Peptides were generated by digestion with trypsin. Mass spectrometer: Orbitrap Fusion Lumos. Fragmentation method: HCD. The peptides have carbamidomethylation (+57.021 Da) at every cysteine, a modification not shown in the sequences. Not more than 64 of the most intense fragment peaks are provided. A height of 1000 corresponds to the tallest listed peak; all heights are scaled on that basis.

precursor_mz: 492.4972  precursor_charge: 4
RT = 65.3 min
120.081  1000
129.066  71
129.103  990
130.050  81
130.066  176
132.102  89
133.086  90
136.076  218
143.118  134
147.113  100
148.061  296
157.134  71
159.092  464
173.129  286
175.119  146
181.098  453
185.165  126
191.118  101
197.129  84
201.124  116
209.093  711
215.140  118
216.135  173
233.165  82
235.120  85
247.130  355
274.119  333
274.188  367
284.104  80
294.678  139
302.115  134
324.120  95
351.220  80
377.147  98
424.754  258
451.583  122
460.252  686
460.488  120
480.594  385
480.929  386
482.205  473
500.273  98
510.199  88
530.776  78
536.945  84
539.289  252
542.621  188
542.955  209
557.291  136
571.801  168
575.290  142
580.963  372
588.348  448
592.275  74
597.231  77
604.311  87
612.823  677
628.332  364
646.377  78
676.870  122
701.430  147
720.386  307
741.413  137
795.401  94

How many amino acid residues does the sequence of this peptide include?
It has 16 residues.

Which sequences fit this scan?
EPDWSKFNDFLKGEVR
Match confidence: very high

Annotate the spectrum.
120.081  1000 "imm F"
129.066  71 "none"
129.103  990 "none"
130.050  81 "none"
130.066  176 "none"
132.102  89 "none"
133.086  90 "none"
136.076  218 "none"
143.118  134 "none"
147.113  100 "none"
148.061  296 "none"
157.134  71 "none"
159.092  464 "imm W"
173.129  286 "none"
175.119  146 "y1"
181.098  453 "none"
185.165  126 "none"
191.118  101 "none"
197.129  84 "none"
201.124  116 "none"
209.093  711 "b2-H2O"
215.140  118 "none"
216.135  173 "int SK"
233.165  82 "none"
235.120  85 "none"
247.130  355 "none"
274.119  333 "int WS"
274.188  367 "y2"
284.104  80 "none"
294.678  139 "y5^2"
302.115  134 "int DW"
324.120  95 "b3-H2O"
351.220  80 "y6^2"
377.147  98 "int FND"
424.754  258 "y7^2"
451.583  122 "y11^3"
460.252  686 "y4"
460.488  120 "none"
480.594  385 "y12^3"
480.929  386 "y12^3 M+1"
482.205  473 "none"
500.273  98 "none"
510.199  88 "b4-H2O"
530.776  78 "y9-NH3^2"
536.945  84 "none"
539.289  252 "y9^2"
542.621  188 "y13^3"
542.955  209 "y13^3 M+1"
557.291  136 "none"
571.801  168 "none"
575.290  142 "none"
580.963  372 "y14^3"
588.348  448 "y5"
592.275  74 "none"
597.231  77 "b5-H2O"
604.311  87 "y10-NH3^2"
612.823  677 "y10^2"
628.332  364 "none"
646.377  78 "none"
676.870  122 "y11^2"
701.430  147 "y6"
720.386  307 "y12^2"
741.413  137 "none"
795.401  94 "none"

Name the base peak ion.
The signal at m/z 120.081 is annotated imm F: the immonium ion of phenylalanine.

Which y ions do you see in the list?
y1, y2, y4, y5, y6, y7, y9, y10, y11, y12, y13 and y14.

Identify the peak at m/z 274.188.
m/z 274.188 = y2; the last 2 residues (VR), charge 1+.

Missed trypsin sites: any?
2, on the C-terminal side of K6 and K12.